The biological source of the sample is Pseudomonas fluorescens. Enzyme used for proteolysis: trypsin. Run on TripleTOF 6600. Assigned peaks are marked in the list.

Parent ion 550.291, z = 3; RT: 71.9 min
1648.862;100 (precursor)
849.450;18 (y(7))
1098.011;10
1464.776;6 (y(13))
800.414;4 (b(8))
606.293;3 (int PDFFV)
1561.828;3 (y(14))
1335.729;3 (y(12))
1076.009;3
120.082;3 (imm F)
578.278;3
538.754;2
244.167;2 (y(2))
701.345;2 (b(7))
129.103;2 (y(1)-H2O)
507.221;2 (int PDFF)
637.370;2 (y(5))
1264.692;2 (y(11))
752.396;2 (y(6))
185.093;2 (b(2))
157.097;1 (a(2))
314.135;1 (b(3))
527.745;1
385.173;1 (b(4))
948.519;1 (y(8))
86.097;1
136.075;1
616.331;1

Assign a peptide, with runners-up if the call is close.
1) SPEASTKVPDFFVPK 99%

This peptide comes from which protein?
Electron transfer flavoprotein-ubiquinone oxidoreductase (PS683_04921, A0A5E6MYT7), residues 91 to 105 (other genes whose proteins hold it: 4).

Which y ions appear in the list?
y2, y5, y6, y7, y8, y11, y12, y13 and y14.

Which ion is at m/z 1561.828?
m/z 1561.828, ion y(14), the last 14 residues (PEASTKVPDFFVPK), charge 1+.

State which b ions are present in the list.
b2, b3, b4, b7 and b8.